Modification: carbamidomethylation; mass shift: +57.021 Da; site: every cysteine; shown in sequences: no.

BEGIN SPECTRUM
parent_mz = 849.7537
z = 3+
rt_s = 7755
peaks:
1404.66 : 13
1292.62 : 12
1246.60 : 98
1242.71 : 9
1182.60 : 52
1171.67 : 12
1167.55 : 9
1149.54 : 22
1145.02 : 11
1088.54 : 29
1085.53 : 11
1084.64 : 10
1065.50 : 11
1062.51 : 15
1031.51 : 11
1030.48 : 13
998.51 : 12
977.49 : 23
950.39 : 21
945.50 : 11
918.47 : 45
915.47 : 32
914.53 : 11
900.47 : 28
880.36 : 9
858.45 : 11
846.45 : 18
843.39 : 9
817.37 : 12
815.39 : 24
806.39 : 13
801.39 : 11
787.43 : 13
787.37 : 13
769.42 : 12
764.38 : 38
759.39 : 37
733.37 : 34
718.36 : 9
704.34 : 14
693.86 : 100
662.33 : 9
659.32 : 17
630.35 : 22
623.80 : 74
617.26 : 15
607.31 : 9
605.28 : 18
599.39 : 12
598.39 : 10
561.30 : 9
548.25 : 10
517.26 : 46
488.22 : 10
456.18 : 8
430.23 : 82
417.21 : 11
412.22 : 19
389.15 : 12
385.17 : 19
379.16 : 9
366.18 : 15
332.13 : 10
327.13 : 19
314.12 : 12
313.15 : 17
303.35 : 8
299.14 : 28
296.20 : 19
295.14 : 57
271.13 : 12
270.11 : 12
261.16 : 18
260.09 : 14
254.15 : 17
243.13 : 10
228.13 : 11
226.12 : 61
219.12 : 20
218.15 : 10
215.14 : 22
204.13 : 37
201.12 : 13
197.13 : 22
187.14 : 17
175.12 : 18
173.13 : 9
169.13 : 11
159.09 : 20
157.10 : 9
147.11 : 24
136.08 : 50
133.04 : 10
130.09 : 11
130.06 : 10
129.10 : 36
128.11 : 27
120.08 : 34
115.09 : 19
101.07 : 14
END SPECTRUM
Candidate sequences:
  ITVGPVGYMPQSAPSM[+15.9949]GVELSPEGK	99%
Modifications: oxidation on M16; Theoretical neutral mass: 2546.2397 Da; Precursor error: -0.2 ppm; Intensity explained: 53%; Cleavages seen: 16 of 24; Order taken from the database: I1-T2, V3-Y8, P10-Q11, P22-E23
Peak labels:
| m/z | ion |
|---|---|
| 101.07 | immonium Q |
| 129.10 | y1-H2O |
| 130.09 | y1-NH3 |
| 136.08 | immonium Y |
| 147.11 | y1 |
| 187.14 | a2 |
| 197.13 | b2-H2O |
| 204.13 | y2 |
| 215.14 | b2 |
| 254.15 | VGP internal |
| 295.14 | PQS-H2O internal |
| 296.20 | b3-H2O |
| 313.15 | PQS internal |
| 314.12 | PSM[+15.9949]-H2O internal |
| 332.13 | PSM[+15.9949] internal |
| 389.15 | PSM[+15.9949]G internal |
| 412.22 | y4-H2O |
| 417.21 | PVGY internal |
| 430.23 | y4 |
| 488.22 | PSM[+15.9949]GV internal |
| 517.26 | y5 |
| 548.25 | PVGYM internal |
| 617.26 | PSM[+15.9949]GVE internal |
| 623.80 | y12^2 |
| 630.35 | y6 |
| 659.32 | y13^2 |
| 759.39 | y7 |
| 769.42 | b8-H2O |
| 787.43 | b8 |
| 806.39 | y16-H2O^2 |
| 815.39 | y16^2 |
| 858.45 | y8 |
| 900.47 | b9-H2O |
| 915.47 | y9 |
| 918.47 | b9 |
| 998.51 | y10-CH4SO |
| 1062.51 | y10 |
| 1149.54 | y11 |
| 1182.60 | y12-CH4SO |
| 1246.60 | y12 |
| 1404.66 | y14 |

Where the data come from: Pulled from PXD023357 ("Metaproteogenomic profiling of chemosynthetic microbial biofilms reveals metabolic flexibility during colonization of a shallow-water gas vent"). Recorded for this sample: organism: microbial mat metagenome (Epsilon- and Gammaproteobacteria); material: filamentous microbial biofilm; setting: shallow-water marine gas vent, about 3 m depth; extract: total protein, Laemmli buffer and urea, in-gel trypsin digest; method: label-free nanoLC-MS/MS, C18, Q Exactive HF, data-dependent acquisition. The digesting enzyme was trypsin.